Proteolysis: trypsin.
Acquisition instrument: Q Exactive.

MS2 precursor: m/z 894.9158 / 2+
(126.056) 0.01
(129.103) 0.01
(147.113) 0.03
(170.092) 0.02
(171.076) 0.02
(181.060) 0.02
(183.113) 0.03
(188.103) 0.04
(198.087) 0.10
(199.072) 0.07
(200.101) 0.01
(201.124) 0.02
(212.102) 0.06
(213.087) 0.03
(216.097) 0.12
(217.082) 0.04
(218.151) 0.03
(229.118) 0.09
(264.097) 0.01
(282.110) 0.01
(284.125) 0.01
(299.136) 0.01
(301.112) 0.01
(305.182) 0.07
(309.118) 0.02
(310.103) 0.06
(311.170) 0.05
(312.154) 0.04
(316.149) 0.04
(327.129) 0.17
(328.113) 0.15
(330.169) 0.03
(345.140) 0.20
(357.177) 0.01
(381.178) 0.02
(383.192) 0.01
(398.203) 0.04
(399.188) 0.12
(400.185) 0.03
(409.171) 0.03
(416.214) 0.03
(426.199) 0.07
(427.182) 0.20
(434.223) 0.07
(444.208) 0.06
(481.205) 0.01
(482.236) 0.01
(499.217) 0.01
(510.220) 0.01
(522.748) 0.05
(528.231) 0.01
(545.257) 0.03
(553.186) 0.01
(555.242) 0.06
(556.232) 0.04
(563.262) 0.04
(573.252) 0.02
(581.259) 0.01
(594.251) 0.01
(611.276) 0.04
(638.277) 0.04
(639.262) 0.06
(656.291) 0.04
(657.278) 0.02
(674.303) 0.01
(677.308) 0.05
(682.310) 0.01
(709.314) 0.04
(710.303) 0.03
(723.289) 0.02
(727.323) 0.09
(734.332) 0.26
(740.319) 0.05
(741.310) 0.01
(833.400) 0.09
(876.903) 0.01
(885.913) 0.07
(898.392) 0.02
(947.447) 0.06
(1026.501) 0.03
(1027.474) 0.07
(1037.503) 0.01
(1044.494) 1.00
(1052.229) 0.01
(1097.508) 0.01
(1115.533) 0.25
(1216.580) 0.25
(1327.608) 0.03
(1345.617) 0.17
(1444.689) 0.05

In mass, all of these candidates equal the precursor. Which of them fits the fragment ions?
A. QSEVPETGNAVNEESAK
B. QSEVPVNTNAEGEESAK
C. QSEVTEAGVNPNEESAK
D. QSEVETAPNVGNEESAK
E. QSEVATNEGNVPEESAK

Choice D (QSEVETAPNVGNEESAK). Matches (b and y ions) = 11 for A, 10 for B, 16 for C, 20 for D and 10 for E.

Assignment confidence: 0.99
Peaks accounted for: y10+ (1044.494), y7+ (734.332), y12+ (1216.580), y11+ (1115.533), b3+ (345.140), b4-NH3+ (427.182), b3-H2O+ (327.129), y13+ (1345.617), b3-NH3+ (328.113), int(ETAP) (399.188), b2+ (216.097), b2-H2O+ (198.087), b7-H2O+ (727.323), int(EV) (229.118), y8+ (833.400), b4-H2O+ (426.199), parent-H2O++ (885.913), b2-NH3+ (199.072), y3+ (305.182), y4+ (434.223), y10-NH3+ (1027.474), b4+ (444.208), b5-H2O+ (555.242), int(PN) (212.102), y9+ (947.447), y6+ (677.308), y14+ (1444.689), int(PNV) (311.170), y10++ (522.748), y5+ (563.262), b6-H2O+ (656.291), int(SEV) (316.149), int(SE) (217.082), int(PNVGNE) (611.276), a2+ (188.103), y5-H2O+ (545.257), y4-H2O+ (416.214), y1+ (147.113), y13-H2O+ (1327.608), y2+ (218.151), int(VGNE) (400.185), y2-NH3+ (201.124), b6-NH3+ (657.278), b5+ (573.252), int(PNVGN) (482.236), b6+ (674.303), y1-H2O+ (129.103), int(GNE) (301.112)